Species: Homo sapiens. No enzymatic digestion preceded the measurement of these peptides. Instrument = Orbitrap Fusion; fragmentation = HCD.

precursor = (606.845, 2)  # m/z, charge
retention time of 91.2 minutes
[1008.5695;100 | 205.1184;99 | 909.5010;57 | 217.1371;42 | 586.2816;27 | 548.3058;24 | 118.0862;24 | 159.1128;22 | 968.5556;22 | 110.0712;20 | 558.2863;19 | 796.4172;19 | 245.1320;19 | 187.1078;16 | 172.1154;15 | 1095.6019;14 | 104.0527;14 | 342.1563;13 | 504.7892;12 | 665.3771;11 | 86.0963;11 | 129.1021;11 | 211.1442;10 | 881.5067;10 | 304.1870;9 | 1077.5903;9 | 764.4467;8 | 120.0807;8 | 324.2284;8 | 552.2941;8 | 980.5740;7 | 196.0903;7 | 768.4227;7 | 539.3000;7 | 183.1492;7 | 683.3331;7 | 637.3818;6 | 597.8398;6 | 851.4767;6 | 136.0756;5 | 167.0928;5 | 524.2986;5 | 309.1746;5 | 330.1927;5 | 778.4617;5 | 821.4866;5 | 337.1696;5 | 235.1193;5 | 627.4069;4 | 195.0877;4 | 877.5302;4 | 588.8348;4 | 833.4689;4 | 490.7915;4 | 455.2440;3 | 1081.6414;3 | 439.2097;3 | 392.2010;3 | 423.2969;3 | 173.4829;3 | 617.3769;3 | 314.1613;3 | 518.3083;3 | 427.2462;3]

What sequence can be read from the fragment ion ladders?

In neutral form, the 2+ precursor at m/z 606.845 has a mass of 1211.675 Da.

y series, C-terminal residue first, counted from water plus a proton (19.018):
y1 118.0862: +99.0684 = V
y2 205.1184: +87.0322 = S
y3 304.1870: +99.0686 = V
y ion 627.4069: +323.2199 = an open gap
y ion 821.4866: +194.0797 = perhaps G + H (order unknown)
y ion 968.5556: +147.0690 = F
y ion 1081.6414: +113.0858 = L/I
Interval from the last y ion to the full peptide (MH+): 131.04 = M

b series, read from the N-terminus, starting from a proton (1.007):
b2 245.1320: +244.1247 = perhaps F + P, or L/I + M (order unknown)
b3 392.2010: +147.0690 = F
b5 586.2816: +194.0806 = perhaps G + H (order unknown)
b6 683.3331: +97.0515 = P
b7 796.4172: +113.0841 = L/I
b8 909.5010: +113.0838 = L/I
b9 1008.5695: +99.0685 = V
b10 1095.6019: +87.0324 = S
The whole peptide (MH+ - H2O) lies 99.07 above the last b ion, matching V

These singly charged ions give only part of the sequence: MLF{194.0806}PLLVSV. I and L are not distinguished.

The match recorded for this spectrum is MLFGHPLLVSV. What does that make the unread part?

- GH: calculated 194.080, observed 194.0806
Total: 1211.674 Da calculated, 1211.675 Da from the precursor.

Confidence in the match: secure
Labelled peaks:
immonium L/I: 86.0963
immonium M: 104.0527
immonium H: 110.0712
y1: 118.0862
immonium F: 120.0807
int(GH-CO): 167.0928
int(PL-CO): 183.1492
y2-H2O: 187.1078
int(GH): 195.0877
y2: 205.1184
int(PL): 211.1442
a2: 217.1371
int(HP): 235.1193
b2: 245.1320
y3: 304.1870
int(PLL): 324.2284
int(FGH): 342.1563
b3: 392.2010
int(PLLV): 423.2969
int(FGHP): 439.2097
b9^2: 504.7892
b10-H2O^2: 539.3000
b10^2: 548.3058
a5: 558.2863
b5: 586.2816
precursor-H2O^2: 597.8398
y6: 627.4069
b6: 683.3331
a7: 768.4227
b7: 796.4172
y8: 821.4866
a8: 881.5067
b8: 909.5010
y9: 968.5556
a9: 980.5740
b9: 1008.5695
b10-H2O: 1077.5903
y10: 1081.6414
b10: 1095.6019